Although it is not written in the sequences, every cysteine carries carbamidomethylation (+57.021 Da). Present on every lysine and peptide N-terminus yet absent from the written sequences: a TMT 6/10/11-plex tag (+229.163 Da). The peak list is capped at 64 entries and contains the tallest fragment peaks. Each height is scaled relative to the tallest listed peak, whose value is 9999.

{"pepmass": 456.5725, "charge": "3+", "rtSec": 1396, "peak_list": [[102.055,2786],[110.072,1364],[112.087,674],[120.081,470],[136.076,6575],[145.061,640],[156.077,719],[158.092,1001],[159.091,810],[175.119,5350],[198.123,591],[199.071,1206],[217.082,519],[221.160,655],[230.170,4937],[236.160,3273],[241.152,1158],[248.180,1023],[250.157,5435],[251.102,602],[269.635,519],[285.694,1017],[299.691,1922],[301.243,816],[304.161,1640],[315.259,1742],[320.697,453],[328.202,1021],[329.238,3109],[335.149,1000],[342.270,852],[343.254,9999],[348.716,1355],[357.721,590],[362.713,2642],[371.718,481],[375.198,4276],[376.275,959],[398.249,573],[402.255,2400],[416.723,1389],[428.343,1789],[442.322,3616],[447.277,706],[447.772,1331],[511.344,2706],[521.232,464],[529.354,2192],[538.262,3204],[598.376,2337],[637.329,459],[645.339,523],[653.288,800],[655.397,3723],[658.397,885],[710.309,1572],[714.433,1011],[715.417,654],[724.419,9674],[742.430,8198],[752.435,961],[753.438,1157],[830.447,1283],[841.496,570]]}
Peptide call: VLSEGDYAER - confident, 99%
Modifications: only the fixed ones; Formula: C56[13C]4H95N14[15N]O21; Calculated monoisotopic mass: 1366.6931 Da; Mass error: +1.8 ppm; Cleavages seen: 9 of 9; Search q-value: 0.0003; Protein match: sulfate adenylyltransferase (sat, A0A6P1ZKR7); Location: 172-181; Observed mass: 1366.696 Da
Explained peaks: 102.06 [imm(E)]; 112.09 [imm(R-NH3)]; 136.08 [imm(Y)]; 158.09 [y1-NH3]; 175.12 [y1]; 230.17 [whole tag]; 269.64 [y4^2+]; 301.24 [a1]; 304.16 [y2]; 329.24 [b1]; 375.20 [y3]; 442.32 [b2]; 511.34 [b3-H2O]; 521.23 [y4-NH3]; 529.35 [b3]; 538.26 [y4]; 653.29 [y5]; 658.40 [b4]; 710.31 [y6]; 715.42 [b5]; 830.45 [b6]

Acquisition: Organism of origin: Oceanidesulfovibrio marinus. Recorded for this sample: run type: fraction series; strain: CS1; material: cells. Proteins were proteolysed with trypsin. Data were collected with HCD fragmentation on Q Exactive Plus.